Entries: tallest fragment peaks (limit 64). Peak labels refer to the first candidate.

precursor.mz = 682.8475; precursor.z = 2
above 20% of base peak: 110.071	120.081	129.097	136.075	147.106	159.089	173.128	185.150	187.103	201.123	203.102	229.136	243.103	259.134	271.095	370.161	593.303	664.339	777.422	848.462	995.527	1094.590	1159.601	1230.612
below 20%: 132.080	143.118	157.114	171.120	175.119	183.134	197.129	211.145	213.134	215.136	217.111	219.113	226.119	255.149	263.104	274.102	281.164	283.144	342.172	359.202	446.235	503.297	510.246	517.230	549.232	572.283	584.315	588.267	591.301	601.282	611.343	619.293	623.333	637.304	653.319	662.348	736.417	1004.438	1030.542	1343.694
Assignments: [(271.095, "b_2"), (120.081, "imm F"), (995.527, "y_9"), (664.339, "y_6"), (848.462, "y_8"), (370.161, "b_3"), (777.422, "y_7"), (593.303, "y_5"), (1094.590, "y_10"), (588.267, "b_5"), (517.230, "b_4"), (175.119, "y_1"), (446.235, "y_4"), (359.202, "y_3")]
Proposed peptide: (+26)-DEVFALAFSPSR
Est. probability: 0.90
Monoisotopic mass: 1363.6772 Da
Mass error: +2.4 ppm
Bond coverage: 9 of 11

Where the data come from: Protease: trypsin.